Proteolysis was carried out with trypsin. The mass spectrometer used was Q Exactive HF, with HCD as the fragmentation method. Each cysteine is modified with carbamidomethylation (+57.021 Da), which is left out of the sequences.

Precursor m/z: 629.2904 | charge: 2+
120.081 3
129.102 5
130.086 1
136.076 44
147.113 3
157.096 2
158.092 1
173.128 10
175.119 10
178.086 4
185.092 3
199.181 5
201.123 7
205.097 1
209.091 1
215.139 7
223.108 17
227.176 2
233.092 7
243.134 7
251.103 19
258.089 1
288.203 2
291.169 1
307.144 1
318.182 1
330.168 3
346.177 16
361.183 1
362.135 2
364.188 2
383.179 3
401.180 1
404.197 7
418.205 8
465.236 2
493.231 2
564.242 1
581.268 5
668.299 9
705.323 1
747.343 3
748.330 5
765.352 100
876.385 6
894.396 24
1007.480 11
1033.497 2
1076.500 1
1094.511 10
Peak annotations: 175.119 y1; 361.183 y3; 418.205 y4; 581.268 y5; 668.299 y6; 765.352 y7; 383.179 y7 2+; 894.396 y8; 1007.480 y9; 1094.511 y10; 251.103 b2; 364.188 b3; 493.231 b4; 158.092 y1-NH3; 401.180 y4-NH3; 564.242 y5-NH3; 747.343 y7-H2O; 748.330 y7-NH3; 876.385 y8-H2O; 1076.500 y10-H2O; 233.092 b2-H2O; 346.177 b3-H2O; 223.108 a2; 465.236 a4; 157.096 int PS-CO; 173.128 int SI-CO; 185.092 int PS; 201.123 int SI; 215.139 int IE-CO; 243.134 int IE; 330.168 int SIE; 136.076 immonium Y
Rank 1: YSIEPSYGGER (prob. 0.99)
Calculated monoisotopic mass: 1256.5673 Da
Precursor error: -0.9 ppm
Intensity explained: 89%
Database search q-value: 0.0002
Measured neutral mass: 1256.566 Da